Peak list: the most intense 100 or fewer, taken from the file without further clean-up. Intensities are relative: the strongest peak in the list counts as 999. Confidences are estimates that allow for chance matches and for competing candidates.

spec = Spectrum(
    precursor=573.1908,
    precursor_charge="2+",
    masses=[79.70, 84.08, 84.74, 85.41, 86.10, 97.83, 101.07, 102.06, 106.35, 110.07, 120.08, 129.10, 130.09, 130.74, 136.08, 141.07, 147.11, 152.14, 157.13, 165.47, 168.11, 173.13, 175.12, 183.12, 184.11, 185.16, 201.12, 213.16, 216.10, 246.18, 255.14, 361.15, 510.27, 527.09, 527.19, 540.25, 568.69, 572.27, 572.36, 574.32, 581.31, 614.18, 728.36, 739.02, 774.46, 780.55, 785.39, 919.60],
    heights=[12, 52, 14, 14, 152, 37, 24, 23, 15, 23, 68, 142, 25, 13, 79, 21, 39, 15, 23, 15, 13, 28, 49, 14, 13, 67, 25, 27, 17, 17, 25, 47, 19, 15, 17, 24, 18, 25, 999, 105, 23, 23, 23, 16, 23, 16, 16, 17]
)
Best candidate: no peptide assigned

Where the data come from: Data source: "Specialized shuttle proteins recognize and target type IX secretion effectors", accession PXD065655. Source species: Flavobacterium johnsoniae. Conditions of this sample: strain: CJ1827 (streptomycin-resistant derivative of ATCC 17061); material: cell lysate; medium: Casitone Yeast Extract (CYE); extract: anti-GFP co-immunoprecipitation after DSSO cross-linking. The peptides come from proteins digested with trypsin. These spectra were measured on Q Exactive Plus. Fragment m/z values are singly charged equivalents where a charge could be assigned, and as recorded otherwise.